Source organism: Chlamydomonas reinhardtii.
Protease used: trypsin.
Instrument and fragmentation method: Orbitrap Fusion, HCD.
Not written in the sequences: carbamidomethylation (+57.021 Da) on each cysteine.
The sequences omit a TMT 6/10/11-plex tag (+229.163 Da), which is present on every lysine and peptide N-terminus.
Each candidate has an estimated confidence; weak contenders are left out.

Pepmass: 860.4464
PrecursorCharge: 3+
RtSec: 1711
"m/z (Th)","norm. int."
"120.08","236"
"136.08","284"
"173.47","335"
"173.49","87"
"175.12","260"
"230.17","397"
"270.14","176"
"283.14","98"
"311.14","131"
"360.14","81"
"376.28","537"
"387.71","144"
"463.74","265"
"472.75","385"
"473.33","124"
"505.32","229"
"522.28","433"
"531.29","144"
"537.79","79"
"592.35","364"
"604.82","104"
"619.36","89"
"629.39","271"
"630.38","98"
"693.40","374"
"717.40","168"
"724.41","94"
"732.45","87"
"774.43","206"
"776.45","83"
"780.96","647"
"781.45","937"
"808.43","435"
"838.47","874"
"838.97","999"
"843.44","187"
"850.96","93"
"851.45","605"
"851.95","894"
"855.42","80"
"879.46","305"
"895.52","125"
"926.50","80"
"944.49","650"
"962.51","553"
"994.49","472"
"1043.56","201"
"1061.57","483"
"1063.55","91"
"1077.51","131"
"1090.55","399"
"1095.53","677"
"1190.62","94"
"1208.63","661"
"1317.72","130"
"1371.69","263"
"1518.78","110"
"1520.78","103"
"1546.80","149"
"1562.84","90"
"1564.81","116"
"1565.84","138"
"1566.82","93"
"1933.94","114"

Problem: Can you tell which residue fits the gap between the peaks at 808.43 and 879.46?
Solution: That is a gap of 71.03, so it matches alanine (A) (residue mass 71.04).

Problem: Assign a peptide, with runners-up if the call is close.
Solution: ATISDGSTVFYITDADTSEK (99%)

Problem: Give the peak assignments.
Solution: 376.28 y1, 505.32 y2, 592.35 y3, 693.40 y4, 808.43 y5, 879.46 y6, 994.49 y7, 1095.53 y8, 604.82 y9++, 1518.78 y11, 717.40 b5, 774.43 b6, 962.51 b8, 1061.57 b9, 1208.63 b10, 1371.69 b11, 1077.51 y8-H2O, 843.44 b7-H2O, 944.49 b8-H2O, 1043.56 b9-H2O, 1190.62 b10-H2O, 283.14 internal FY-CO, 311.14 internal FY, 120.08 F immonium, 136.08 Y immonium, 230.17 whole tag

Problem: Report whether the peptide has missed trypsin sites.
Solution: No, none.